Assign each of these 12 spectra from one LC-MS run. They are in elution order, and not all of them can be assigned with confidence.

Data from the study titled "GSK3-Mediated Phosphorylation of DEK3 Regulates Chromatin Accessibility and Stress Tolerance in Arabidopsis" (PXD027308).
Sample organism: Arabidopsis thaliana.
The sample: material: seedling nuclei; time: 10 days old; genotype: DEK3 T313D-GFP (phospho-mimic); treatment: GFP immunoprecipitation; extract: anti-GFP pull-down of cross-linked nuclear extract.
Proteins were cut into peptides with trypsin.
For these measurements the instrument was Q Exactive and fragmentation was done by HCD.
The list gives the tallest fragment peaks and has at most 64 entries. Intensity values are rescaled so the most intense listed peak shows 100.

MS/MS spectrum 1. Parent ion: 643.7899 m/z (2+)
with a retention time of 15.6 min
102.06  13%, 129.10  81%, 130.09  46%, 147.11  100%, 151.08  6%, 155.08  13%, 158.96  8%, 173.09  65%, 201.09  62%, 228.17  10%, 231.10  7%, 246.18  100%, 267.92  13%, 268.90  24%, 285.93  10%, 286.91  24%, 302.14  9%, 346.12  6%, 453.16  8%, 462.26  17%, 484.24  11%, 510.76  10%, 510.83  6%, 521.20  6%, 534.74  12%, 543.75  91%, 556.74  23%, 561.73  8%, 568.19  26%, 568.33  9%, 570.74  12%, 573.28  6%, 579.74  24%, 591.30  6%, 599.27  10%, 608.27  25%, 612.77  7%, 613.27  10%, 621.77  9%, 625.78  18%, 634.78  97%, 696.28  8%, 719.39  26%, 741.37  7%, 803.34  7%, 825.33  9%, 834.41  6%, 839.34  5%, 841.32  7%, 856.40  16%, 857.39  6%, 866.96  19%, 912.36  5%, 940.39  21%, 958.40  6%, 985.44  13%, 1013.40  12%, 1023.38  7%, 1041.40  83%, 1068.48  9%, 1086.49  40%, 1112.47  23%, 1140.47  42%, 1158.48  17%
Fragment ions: 147.11 (y(1) +K); 246.18 (y(2) +V); 462.26 (y(4) +SE); 591.30 (y(5) +E); 719.39 (y(6) +K); 856.40 (y(7) +D[+21.9819]); 985.44 (y(8) +E); 1086.49 (y(9) +T); 543.75 (y(9)++); 608.27 (y(10)++ +E); 201.09 (b(2) +AE); 302.14 (b(3) +T); 568.19 (b(5) +ED[+21.9819]); 696.28 (b(6) +K); 912.36 (b(8) +ES); 1041.40 (b(9) +E); 521.20 (b(9)++); 1140.47 (b(10) +V); 570.74 (b(10)++); 129.10 (y(1)-H2O); 130.09 (y(1)-NH3); 228.17 (y(2)-H2O); 573.28 (y(5)-H2O); 1068.48 (y(9)-H2O); 534.74 (y(9)-H2O++); 599.27 (y(10)-H2O++); 1023.38 (b(9)-H2O); 561.73 (b(10)-H2O++); 173.09 (a(2)); 1013.40 (a(9)); 1112.47 (a(10)); 634.78 (precursor-H2O++); 231.10 (internal-ET); 346.12 (internal-ESE); 102.06 (immonium E)
Leading candidate: AETEDKESEVK and a sodium ion in place of a proton (+21.982 Da), position not fixed by the fragments
Conf.: 0.90

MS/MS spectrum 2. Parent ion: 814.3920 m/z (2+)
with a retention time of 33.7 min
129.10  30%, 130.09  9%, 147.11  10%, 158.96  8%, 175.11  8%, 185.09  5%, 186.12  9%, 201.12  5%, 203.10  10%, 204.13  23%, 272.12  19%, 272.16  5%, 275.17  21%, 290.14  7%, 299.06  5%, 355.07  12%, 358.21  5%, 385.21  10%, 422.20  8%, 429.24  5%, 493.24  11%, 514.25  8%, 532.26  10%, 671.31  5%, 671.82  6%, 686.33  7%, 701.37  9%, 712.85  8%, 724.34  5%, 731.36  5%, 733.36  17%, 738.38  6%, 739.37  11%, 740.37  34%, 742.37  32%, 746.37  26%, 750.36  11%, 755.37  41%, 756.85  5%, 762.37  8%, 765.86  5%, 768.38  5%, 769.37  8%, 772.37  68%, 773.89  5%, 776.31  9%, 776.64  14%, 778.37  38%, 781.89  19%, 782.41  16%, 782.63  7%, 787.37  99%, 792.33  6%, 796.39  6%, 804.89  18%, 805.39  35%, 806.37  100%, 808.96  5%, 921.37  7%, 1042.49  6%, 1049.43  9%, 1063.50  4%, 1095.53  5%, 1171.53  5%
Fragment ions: 147.11 (y(1) +K); 204.13 (y(2) +G); 275.17 (y(3) +A); 422.20 (y(4) +M[+15.9949]); 493.24 (y(5) +A); 806.37 (y(8) +PSE); 203.10 (b(2) +TT); 290.14 (b(3) +S); 532.26 (b(5) +LE); 129.10 (y(1)-H2O); 130.09 (y(1)-NH3); 186.12 (y(2)-H2O); 358.21 (y(4)-CH4SO); 429.24 (y(5)-CH4SO); 742.37 (y(8)-CH4SO); 185.09 (b(2)-H2O); 272.12 (b(3)-H2O); 385.21 (b(4)-H2O); 514.25 (b(5)-H2O); 175.11 (a(2)); 805.39 (precursor-H2O++)
Leading candidate: TTSLEK[+162.0528]PSEAM[+15.9949]AGK
Conf.: 0.90
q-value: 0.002

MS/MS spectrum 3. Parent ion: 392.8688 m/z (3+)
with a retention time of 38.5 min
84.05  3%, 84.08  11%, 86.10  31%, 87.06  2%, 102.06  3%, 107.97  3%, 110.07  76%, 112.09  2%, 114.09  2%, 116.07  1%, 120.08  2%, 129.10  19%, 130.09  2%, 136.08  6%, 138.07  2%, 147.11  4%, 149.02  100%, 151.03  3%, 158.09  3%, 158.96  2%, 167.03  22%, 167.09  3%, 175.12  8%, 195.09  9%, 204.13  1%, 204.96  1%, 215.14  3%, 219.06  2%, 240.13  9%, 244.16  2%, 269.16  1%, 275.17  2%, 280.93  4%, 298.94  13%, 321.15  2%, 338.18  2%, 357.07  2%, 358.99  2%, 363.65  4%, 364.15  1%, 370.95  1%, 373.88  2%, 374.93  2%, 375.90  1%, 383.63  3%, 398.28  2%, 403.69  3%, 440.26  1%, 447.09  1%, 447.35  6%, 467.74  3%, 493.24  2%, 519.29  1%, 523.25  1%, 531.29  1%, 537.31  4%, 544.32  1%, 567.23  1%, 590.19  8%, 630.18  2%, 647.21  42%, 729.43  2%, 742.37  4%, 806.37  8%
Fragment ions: 147.11 (y(1) +K); 204.13 (y(2) +G); 275.17 (y(3) +A); 493.24 (y(5) +AM[+15.9949]); 806.37 (y(8) +PSE); 403.69 (y(8)++); 467.74 (y(9)++ +K); 129.10 (y(1)-H2O); 130.09 (y(1)-NH3); 742.37 (y(8)-CH4SO); 523.25 (y(10)-H2O++); 215.14 (a(2)); 84.05 (immonium E-H2O); 84.08 (immonium K-NH3); 86.10 (immonium L/I); 102.06 (immonium E)
Leading candidate: LEKPSEAM[+15.9949]AGK
Conf.: 0.85
Could also be: none of these, 0.15
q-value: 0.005

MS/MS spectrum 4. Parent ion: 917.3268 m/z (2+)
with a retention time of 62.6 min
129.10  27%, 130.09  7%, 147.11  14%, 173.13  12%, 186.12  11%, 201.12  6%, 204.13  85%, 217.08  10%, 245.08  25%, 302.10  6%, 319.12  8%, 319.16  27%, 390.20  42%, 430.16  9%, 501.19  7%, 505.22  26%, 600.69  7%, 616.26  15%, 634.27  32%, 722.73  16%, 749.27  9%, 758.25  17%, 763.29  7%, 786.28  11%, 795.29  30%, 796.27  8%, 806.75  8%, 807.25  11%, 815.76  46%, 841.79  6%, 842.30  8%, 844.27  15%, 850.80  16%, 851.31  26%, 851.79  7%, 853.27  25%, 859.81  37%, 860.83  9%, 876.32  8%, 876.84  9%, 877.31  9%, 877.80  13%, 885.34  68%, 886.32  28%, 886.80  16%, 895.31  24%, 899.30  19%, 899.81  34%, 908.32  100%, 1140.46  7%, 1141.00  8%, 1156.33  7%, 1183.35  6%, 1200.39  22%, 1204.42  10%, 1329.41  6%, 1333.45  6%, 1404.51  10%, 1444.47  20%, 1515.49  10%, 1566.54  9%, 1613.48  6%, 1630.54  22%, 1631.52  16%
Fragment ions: 147.11 (y(1) +K); 204.13 (y(2) +G); 319.16 (y(3) +D); 390.20 (y(4) +A); 505.22 (y(5) +D); 634.27 (y(6) +E); 1204.42 (y(11)); 1333.45 (y(12) +E); 1404.51 (y(13) +A); 795.29 (y(15)++ +GQ); 859.81 (y(16)++ +E); 245.08 (b(2) +DE); 302.10 (b(3) +G); 430.16 (b(4) +Q); 501.19 (b(5) +A); 1200.39 (b(11)); 1329.41 (b(12) +E); 1444.47 (b(13) +D); 1515.49 (b(14) +A); 1630.54 (b(15) +D); 129.10 (y(1)-H2O); 130.09 (y(1)-NH3); 186.12 (y(2)-H2O); 616.26 (y(6)-H2O); 786.28 (y(15)-H2O++); 850.80 (y(16)-H2O++); 851.31 (y(16)-NH3++); 1183.35 (b(11)-NH3); 1613.48 (b(15)-NH3); 217.08 (a(2)); 908.32 (precursor-H2O++)
Leading candidate: DEGQAEATNMDEDADGK, carrying a potassium ion in place of a proton (+37.956 Da) at an undetermined site
Conf.: 0.90

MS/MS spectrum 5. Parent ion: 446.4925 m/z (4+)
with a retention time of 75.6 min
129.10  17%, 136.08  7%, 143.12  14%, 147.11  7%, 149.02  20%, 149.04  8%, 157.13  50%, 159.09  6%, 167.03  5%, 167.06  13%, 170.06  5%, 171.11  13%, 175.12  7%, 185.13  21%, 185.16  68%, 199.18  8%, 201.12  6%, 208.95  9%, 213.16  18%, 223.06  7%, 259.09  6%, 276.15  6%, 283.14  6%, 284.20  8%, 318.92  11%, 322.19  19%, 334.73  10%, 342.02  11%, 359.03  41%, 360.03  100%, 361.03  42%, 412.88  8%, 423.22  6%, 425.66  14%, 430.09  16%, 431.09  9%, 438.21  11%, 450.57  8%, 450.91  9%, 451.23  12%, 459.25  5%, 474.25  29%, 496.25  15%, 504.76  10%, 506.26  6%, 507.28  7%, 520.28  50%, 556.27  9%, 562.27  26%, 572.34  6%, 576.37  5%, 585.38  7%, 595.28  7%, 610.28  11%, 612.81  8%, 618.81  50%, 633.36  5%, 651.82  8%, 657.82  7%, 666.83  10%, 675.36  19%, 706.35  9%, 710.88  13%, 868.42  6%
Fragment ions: no ion series assigned
Leading candidate: not identified

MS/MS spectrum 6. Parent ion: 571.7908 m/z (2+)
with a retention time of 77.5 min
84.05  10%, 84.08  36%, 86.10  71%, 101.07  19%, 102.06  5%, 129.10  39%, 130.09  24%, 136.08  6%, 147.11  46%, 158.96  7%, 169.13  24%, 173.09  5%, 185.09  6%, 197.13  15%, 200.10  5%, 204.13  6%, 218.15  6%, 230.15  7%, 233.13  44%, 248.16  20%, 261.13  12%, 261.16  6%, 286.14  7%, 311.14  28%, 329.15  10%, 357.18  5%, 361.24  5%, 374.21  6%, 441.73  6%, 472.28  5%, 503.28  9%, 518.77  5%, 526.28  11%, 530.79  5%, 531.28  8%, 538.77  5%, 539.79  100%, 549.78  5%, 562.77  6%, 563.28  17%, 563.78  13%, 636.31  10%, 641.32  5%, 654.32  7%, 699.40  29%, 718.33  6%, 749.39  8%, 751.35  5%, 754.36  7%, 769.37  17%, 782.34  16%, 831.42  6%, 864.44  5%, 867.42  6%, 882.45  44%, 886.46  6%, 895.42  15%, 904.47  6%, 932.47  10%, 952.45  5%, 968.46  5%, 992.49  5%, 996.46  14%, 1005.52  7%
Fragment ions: 147.11 (y(1) +K); 248.16 (y(2) +T); 361.24 (y(3) +L); 641.32 (y(5) +EE[+21.9819]); 769.37 (y(6) +Q); 882.45 (y(7) +I); 441.73 (y(7)++); 261.13 (b(2) +M[+15.9949]I); 374.21 (b(3) +I); 782.34 (b(6) +QEE[+21.9819]); 895.42 (b(7) +L); 996.46 (b(8) +T); 129.10 (y(1)-H2O); 130.09 (y(1)-NH3); 230.15 (y(2)-H2O); 751.35 (y(6)-H2O); 864.44 (y(7)-H2O); 197.13 (b(2)-CH4SO); 718.33 (b(6)-CH4SO); 831.42 (b(7)-CH4SO); 932.47 (b(8)-CH4SO); 233.13 (a(2)); 867.42 (a(7)); 539.79 (precursor-CH4SO++); 563.28 (precursor-NH3++); 84.05 (immonium E-H2O); 84.08 (immonium K-NH3); 86.10 (immonium L/I); 101.07 (immonium Q); 102.06 (immonium E)
Leading candidate: M[+15.9949]IIQEELTK and a sodium ion in place of a proton (+21.982 Da), position not fixed by the fragments
Conf.: 0.90

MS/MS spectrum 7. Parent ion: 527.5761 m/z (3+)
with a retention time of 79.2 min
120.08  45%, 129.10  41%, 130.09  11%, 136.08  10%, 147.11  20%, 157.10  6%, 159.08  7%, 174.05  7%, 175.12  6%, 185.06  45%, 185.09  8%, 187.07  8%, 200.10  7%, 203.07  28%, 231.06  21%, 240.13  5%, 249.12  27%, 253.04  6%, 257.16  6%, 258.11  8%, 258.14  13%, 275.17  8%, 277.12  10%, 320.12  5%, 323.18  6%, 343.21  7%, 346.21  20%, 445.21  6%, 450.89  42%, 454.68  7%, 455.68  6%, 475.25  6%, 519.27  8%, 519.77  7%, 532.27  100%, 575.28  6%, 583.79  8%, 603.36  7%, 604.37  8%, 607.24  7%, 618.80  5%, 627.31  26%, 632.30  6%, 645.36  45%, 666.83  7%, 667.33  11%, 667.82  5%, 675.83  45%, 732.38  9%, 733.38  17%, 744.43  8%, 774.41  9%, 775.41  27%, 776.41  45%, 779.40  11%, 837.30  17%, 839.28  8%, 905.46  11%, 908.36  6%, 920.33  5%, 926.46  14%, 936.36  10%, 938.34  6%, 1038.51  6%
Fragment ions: no ion series assigned
Leading candidate: none found

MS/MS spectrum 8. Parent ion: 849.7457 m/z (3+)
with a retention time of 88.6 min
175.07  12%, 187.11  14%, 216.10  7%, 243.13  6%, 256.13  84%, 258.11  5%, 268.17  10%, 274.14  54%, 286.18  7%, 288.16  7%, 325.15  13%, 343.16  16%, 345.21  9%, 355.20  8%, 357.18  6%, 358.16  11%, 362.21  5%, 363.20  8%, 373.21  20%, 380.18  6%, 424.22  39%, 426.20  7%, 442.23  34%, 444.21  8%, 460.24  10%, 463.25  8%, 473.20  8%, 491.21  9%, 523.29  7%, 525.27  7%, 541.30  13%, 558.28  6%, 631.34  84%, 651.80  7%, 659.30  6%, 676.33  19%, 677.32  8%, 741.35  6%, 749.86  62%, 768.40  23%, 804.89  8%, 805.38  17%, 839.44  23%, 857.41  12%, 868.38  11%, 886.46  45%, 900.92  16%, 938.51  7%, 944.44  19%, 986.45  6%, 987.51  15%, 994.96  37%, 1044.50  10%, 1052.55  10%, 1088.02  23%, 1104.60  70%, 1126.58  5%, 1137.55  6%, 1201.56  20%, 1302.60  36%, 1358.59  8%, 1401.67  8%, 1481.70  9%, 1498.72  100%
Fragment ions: 362.21 (y(3) +NTK); 463.25 (y(4) +T); 631.34 (y(6) +PA); 768.40 (y(7) +H); 839.44 (y(8) +A); 938.51 (y(9) +V); 1052.55 (y(10) +N); 1201.56 (y(11) +C[+45.9877]); 1302.60 (y(12) +T); 651.80 (y(12)++); 1401.67 (y(13) +V); 1498.72 (y(14) +P); 749.86 (y(14)++); 857.41 (y(16)++ +SQ); 900.92 (y(17)++ +S); 944.44 (y(18)++ +S); 994.96 (y(19)++ +T); 1044.50 (y(20)++ +V); 1088.02 (y(21)++ +S); 1137.55 (y(22)++ +V); 175.07 (b(2) +SS); 274.14 (b(3) +V); 373.21 (b(4) +V); 460.24 (b(5) +S); 1481.70 (y(14)-NH3); 741.35 (y(14)-NH3++); 804.89 (y(15)-H2O++); 805.38 (y(15)-NH3++); 986.45 (y(19)-NH3++); 256.13 (b(3)-H2O); 355.20 (b(4)-H2O); 442.23 (b(5)-H2O); 541.30 (b(6)-H2O); 345.21 (a(4)); 187.11 (internal-SV); 216.10 (internal-SQ); 268.17 (internal-SVV-H2O); 286.18 (internal-SVV); 288.16 (internal-SVT)
Leading candidate: SSVVSVTSSSQPVTC[+45.9877]NVAHPATNTK
Conf.: 0.90

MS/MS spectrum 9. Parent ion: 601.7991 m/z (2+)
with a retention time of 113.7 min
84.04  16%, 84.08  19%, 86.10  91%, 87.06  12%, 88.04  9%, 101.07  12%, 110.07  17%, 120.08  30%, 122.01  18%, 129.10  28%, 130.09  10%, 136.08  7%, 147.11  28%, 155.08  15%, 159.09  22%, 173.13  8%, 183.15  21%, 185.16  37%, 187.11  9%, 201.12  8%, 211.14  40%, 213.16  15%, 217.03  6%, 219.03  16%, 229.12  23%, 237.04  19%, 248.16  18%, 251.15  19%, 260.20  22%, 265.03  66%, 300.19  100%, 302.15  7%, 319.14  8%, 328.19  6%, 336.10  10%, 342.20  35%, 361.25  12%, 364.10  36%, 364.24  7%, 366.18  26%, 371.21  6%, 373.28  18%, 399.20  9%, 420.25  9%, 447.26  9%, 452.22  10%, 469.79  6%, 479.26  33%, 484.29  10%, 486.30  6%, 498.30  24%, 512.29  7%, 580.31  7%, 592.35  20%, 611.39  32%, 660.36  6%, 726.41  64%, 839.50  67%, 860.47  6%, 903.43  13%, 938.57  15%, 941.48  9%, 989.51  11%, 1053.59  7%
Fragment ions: 147.11 (y(1) +K); 248.16 (y(2) +T); 361.25 (y(3) +I); 498.30 (y(4) +H); 611.39 (y(5) +I); 726.41 (y(6) +D); 839.50 (y(7) +L); 420.25 (y(7)++); 938.57 (y(8) +V); 469.79 (y(8)++); 1053.59 (y(9) +D); 265.03 (b(2) +C[+45.9877]D); 364.10 (b(3) +V); 129.10 (y(1)-H2O); 130.09 (y(1)-NH3); 122.01 (a(1)); 237.04 (a(2)); 336.10 (a(3)); 185.16 (internal-VL-CO); 201.12 (internal-LD-CO); 213.16 (internal-VL); 229.12 (internal-LD); 251.15 (internal-IH); 328.19 (internal-DVL); 342.20 (internal-LDI); 364.24 (internal-IHI); 366.18 (internal-DIH); 479.26 (internal-LDIH); 84.08 (immonium K-NH3); 86.10 (immonium L/I); 88.04 (immonium D); 110.07 (immonium H)
Leading candidate: C[+45.9877]DVLDIHITK
Conf.: 0.90

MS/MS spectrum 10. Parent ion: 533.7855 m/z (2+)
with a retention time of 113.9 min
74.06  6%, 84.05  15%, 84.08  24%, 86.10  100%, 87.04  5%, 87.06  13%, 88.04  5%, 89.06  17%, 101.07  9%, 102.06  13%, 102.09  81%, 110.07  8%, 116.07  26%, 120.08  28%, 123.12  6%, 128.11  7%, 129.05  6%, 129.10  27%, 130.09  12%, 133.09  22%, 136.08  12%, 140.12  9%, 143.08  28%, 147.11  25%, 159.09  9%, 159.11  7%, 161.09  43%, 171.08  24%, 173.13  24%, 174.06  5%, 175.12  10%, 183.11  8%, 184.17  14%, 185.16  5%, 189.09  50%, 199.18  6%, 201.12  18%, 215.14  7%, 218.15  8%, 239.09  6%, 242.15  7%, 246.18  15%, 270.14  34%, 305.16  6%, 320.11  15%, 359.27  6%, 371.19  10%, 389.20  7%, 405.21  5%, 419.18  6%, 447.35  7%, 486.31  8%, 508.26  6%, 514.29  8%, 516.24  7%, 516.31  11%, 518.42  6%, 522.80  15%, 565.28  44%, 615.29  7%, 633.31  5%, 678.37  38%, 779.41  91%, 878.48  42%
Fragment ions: 147.11 (y(1) +K); 246.18 (y(2) +V); 359.27 (y(3) +L); 508.26 (y(4) +C[+45.9877]); 565.28 (y(5) +G); 678.37 (y(6) +L); 779.41 (y(7) +T); 878.48 (y(8) +V); 189.09 (b(2) +ST); 389.20 (b(4) +VT); 129.10 (y(1)-H2O); 130.09 (y(1)-NH3); 171.08 (b(2)-H2O); 270.14 (b(3)-H2O); 371.19 (b(4)-H2O); 161.09 (a(2)); 173.13 (internal-TV-CO); 183.11 (internal-TV-H2O); 201.12 (internal-TV); 215.14 (internal-TL); 320.11 (internal-LGC[+45.9877]); 419.18 (internal-GC[+45.9877]LV); 74.06 (immonium T); 84.08 (immonium K-NH3); 86.10 (immonium L/I)
Leading candidate: STVTLGC[+45.9877]LVK
Conf.: 0.90

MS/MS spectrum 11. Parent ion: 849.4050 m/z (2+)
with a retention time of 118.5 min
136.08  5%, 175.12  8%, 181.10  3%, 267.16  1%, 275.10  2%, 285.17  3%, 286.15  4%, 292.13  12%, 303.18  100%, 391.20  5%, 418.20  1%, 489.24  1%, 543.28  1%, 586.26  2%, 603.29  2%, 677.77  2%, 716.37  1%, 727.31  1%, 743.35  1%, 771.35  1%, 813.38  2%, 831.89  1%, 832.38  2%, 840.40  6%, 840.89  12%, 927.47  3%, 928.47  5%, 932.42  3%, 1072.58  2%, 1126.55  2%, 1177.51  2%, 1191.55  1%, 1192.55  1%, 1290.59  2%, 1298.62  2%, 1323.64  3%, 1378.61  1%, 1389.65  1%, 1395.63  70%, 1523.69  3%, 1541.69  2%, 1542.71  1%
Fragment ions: no ion series assigned
Leading candidate: unassigned

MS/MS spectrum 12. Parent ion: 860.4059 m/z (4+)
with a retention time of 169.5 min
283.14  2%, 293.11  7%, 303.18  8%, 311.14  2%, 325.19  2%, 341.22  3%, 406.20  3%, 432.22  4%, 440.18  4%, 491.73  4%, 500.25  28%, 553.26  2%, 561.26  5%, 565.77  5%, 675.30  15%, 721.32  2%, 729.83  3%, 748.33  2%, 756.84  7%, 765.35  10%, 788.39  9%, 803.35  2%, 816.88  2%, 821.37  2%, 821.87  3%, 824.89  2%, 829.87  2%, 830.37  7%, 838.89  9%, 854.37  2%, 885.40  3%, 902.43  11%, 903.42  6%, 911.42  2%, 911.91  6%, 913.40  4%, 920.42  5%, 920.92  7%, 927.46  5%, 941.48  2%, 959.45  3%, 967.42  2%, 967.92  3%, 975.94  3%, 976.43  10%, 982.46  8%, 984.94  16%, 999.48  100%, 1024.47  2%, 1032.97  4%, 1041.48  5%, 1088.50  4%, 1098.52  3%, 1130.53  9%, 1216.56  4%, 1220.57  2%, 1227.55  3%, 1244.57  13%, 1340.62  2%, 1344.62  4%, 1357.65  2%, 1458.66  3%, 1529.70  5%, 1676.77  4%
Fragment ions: no ion series assigned
Leading candidate: no peptide assigned